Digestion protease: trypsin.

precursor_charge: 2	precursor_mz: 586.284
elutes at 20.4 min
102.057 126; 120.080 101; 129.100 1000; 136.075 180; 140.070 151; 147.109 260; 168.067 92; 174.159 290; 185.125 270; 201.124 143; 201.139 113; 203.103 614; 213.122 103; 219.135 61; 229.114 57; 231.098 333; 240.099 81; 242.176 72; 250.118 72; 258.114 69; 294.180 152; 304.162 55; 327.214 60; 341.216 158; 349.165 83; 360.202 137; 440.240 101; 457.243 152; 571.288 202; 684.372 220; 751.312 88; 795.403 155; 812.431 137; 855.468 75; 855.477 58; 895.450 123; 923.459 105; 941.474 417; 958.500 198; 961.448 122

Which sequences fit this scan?
TEEQLNYFK
Confidence in the match: 0.99

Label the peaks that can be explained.
immonium E at 102.057 | immonium F at 120.080 | immonium Y at 136.075 | a2 at 203.103 | b2 at 231.098 | y2 at 294.180 | y3 at 457.243 | y4 at 571.288 | y5 at 684.372 | y6-NH3 at 795.403 | y6 at 812.431 | y7-H2O at 923.459 | y7 at 941.474

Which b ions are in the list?
b2.